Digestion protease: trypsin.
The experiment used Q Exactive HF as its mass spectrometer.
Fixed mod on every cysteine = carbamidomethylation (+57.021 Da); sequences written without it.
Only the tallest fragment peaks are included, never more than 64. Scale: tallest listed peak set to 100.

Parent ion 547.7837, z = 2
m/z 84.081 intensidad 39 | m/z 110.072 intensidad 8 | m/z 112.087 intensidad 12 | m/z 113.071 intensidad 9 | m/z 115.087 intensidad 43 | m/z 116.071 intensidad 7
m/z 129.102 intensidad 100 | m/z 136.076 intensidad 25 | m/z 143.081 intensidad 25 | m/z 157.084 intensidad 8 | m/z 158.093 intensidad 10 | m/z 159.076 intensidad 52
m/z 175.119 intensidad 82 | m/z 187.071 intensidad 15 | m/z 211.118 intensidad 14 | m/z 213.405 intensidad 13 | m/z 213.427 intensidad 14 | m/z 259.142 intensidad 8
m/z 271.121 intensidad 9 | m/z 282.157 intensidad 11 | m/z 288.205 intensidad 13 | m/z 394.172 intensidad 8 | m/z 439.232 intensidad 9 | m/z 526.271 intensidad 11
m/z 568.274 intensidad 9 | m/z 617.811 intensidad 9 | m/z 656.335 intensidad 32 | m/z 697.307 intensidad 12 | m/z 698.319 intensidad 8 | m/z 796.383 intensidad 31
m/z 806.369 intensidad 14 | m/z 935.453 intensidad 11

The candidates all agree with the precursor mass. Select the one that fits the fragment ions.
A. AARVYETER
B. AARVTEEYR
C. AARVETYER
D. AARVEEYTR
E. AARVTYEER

AARVEEYTR, option D.

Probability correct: 0.99
Explained peaks: y1 (175.119), y3 (439.232), y4 (568.274), y5 (697.307), y6 (796.383), b2 (143.081), b6 (656.335), y1-NH3 (158.093), y2-NH3 (259.142), y7-NH3 (935.453), b3-NH3 (282.157), a2 (115.087), R-NH3 immonium (112.087), Y immonium (136.076)